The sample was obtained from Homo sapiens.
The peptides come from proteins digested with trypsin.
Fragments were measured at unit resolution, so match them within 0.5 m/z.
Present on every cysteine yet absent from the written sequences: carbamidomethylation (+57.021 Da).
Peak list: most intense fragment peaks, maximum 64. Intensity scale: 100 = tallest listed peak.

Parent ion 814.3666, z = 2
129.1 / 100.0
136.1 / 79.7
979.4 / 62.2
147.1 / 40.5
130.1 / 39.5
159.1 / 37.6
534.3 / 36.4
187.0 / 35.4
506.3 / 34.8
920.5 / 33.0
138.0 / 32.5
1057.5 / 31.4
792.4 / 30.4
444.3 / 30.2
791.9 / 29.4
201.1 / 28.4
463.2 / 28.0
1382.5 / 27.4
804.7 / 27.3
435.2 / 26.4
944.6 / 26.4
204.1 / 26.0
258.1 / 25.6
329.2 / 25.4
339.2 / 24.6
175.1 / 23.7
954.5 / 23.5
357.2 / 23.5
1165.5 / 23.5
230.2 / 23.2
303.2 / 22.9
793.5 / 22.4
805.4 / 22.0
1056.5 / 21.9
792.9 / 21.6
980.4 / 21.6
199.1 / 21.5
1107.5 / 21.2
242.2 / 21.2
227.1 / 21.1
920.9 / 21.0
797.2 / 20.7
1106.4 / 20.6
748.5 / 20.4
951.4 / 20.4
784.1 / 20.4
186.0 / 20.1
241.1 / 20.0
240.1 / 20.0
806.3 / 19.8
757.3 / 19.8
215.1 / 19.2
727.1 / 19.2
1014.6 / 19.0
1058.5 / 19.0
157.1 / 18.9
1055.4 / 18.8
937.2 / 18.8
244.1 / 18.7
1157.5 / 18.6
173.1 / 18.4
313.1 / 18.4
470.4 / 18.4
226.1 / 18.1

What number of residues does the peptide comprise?
Residue count: 13.

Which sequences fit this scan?
TRADEGWYWCGVK, probability 0.99

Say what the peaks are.
129.1 is y1-H2O; 136.1 is imm. Y; 147.1 is y1; 159.1 is imm. W; 230.2 is a2; 240.1 is b2-H2O; 241.1 is b2-NH3; 258.1 is b2; 303.2 is y3; 329.2 is b3; 444.3 is b4; 463.2 is y4; 805.4 is precursor-H2O²⁺; 951.4 is a8; 979.4 is b8; 980.4 is b8 M+1; 1055.4 is y8; 1165.5 is b9; 1382.5 is b11

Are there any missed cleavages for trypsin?
missed=1; after R2.

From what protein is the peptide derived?
Polymeric immunoglobulin receptor (PIGR, P01833), residues 535 to 547.